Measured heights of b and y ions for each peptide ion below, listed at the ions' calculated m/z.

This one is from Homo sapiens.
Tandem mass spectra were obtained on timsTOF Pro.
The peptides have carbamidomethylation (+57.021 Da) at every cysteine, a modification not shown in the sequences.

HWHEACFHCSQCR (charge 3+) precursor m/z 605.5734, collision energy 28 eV
324.146 279 b2
335.150 195 y2
411.161 389 b6 2+
424.169 253 y6 2+
461.204 260 b3
463.208 169 y3
484.695 292 b7 2+
497.703 545 y7 2+
550.240 396 y4
553.225 357 b8 2+
590.247 149 b4
613.237 999 y9 2+
633.240 363 b9 2+
661.284 195 b5
677.758 214 y10 2+
710.271 791 y5
740.785 460 b11 2+
746.287 506 y11 2+
821.315 324 b6
839.327 253 y12 2+
847.330 143 y6
968.383 266 b7
994.398 331 y7
1225.466 234 y9
1354.509 58 y10

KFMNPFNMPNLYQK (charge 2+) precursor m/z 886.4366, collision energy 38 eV
407.211 317 b3
438.235 752 y3
521.254 282 b4
551.319 999 y4
762.414 705 y6
765.375 106 b6
879.418 235 b7
893.455 376 y7
1010.459 588 b8
1154.566 106 y9
1221.554 482 b10
1251.619 400 y10
1334.638 928 b11
1365.662 987 y11
1496.703 106 y12
1497.702 270 b12
1643.771 106 y13

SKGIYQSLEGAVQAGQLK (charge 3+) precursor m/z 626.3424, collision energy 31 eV
372.224 438 y7 2+
382.701 112 b7 2+
386.240 92 b4
388.255 479 y3
436.253 122 y9 2+
445.277 999 y4
516.314 877 y5
532.275 408 b10 2+
549.303 102 b5
567.793 245 b11 2+
644.373 530 y6
677.362 877 b6
681.357 224 b13 2+
743.441 92 y7
746.394 347 y14 2+
764.394 336 b7
814.478 601 y8
831.446 112 y16 2+
871.500 968 y9
1000.542 428 y10
1063.542 540 b10
1113.626 102 y11
1134.579 316 b11
1200.658 438 y12

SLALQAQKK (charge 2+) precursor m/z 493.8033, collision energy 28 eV
201.123 420 b2
272.160 213 b3
275.208 186 y2
385.245 180 b4
403.266 328 y3
474.303 999 y4
584.340 459 b6
602.362 377 y5
715.446 317 y6
786.483 284 y7

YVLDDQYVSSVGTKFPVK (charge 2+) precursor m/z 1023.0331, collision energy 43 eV
343.234 127 y3
491.250 999 b4
618.397 155 y5
734.336 310 b6
776.466 141 y7
962.567 535 y9
1049.599 605 y10
1083.499 295 b9
1148.667 718 y11
1669.843 183 y15

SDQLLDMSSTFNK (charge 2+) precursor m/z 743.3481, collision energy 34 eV
203.066 279 b2
261.156 250 y2
331.125 235 b3
408.224 149 y3
444.209 999 b4
509.272 307 y4
557.293 226 b5
596.304 293 y5
672.320 110 b6
683.336 442 y6
803.360 149 b7
814.376 48 y7
890.392 139 b8
929.403 403 y8
1042.487 235 y9
1155.571 245 y10
1283.630 43 y11

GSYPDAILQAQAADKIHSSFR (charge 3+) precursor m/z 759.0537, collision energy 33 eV
308.124 540 b3
437.748 999 y7 2+
496.251 344 y4
591.241 197 b6
630.328 360 y11 2+
633.310 459 y5
665.847 737 y12 2+
729.876 704 y13 2+
786.418 180 y14 2+
817.409 360 b8
935.992 720 y17 2+
984.518 720 y18 2+
989.516 540 y8
1330.686 720 y12
1458.745 344 y13
1571.829 147 y14

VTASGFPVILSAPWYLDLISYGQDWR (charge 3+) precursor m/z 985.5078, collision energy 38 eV
563.282 615 b6
604.284 999 y4
661.305 173 y5
824.369 884 y6
872.488 864 b9
906.441 768 y14 2+
911.401 884 y7
985.572 211 b10
1137.569 768 y9
1143.641 903 b12
1196.620 173 y20 2+
1589.836 173 b15

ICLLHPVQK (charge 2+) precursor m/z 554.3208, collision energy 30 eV
274.122 972 b2
275.171 346 y2
387.206 826 b3
471.293 919 y4
608.352 519 y5
637.349 480 b5
721.436 999 y6
833.470 240 b7
834.520 826 y7
961.529 506 b8
994.550 266 y8

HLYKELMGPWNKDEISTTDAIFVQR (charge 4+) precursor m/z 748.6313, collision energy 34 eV
251.150 585 b2
402.246 242 y3
424.735 605 y7 2+
458.241 666 b7 2+
475.259 656 y8 2+
549.314 757 y4
662.398 272 y5
733.436 515 y6
747.875 999 y13 2+
848.462 242 y7
949.510 272 y8
961.984 373 y16 2+
1010.510 484 y17 2+
1050.558 182 y9
1222.102 494 b21 2+

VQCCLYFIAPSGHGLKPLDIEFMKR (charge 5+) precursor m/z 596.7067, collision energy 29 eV
388.165 659 b3
434.254 414 y3
548.196 96 b4
574.810 106 y9 2+
581.323 308 y4
638.858 223 y10 2+
661.280 510 b5
710.365 574 y5
723.911 361 y12 2+
792.440 999 y13 2+
820.951 361 y14 2+
823.449 393 y6
824.343 319 b6
864.467 553 y15 2+
912.993 733 y16 2+
938.476 96 y7
948.512 414 y17 2+
971.411 213 b7
1051.560 457 y8
1148.613 96 y9
1276.708 223 y10

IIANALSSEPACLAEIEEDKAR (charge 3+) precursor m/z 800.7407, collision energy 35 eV
227.175 999 b2
246.156 168 y2
298.213 335 b3
309.664 401 y5 2+
374.251 73 y3
412.255 182 b4
430.727 489 y7 2+
483.293 365 b5
495.249 416 y8 2+
530.767 87 y9 2+
596.377 204 b6
618.321 365 y5
667.324 394 y11 2+
747.363 474 y6
751.369 693 y13 2+
770.441 663 b8
815.891 416 y14 2+
859.407 350 y15 2+
860.447 73 y7
899.483 66 b9
902.923 605 y16 2+
959.465 591 y17 2+
989.490 467 y8
994.983 627 y18 2+
1052.005 438 y19 2+
1060.527 328 y9
1067.573 248 b11
1087.523 547 y20 2+
1173.611 277 y10
1333.642 139 y11
1404.679 73 y12
1501.732 226 y13
1630.774 153 y14

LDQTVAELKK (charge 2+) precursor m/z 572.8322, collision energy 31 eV
275.208 792 y2
458.225 735 b4
588.372 980 y5
687.440 207 y6
788.488 999 y7
916.546 189 y8

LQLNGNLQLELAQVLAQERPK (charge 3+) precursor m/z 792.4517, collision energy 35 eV
242.150 725 b2
355.234 356 b3
421.248 534 y7 2+
469.277 356 b4
526.298 301 b5
529.309 602 y4
640.341 520 b6
657.368 246 y5
691.394 370 y12 2+
753.425 246 b7
811.965 287 y14 2+
841.489 917 y7
868.507 424 y15 2+
940.557 999 y8
954.039 862 y17 2+
1011.061 356 y18 2+
1067.603 506 y19 2+
1068.616 725 y9
1139.653 342 y10
1381.780 397 y12
1494.864 315 y13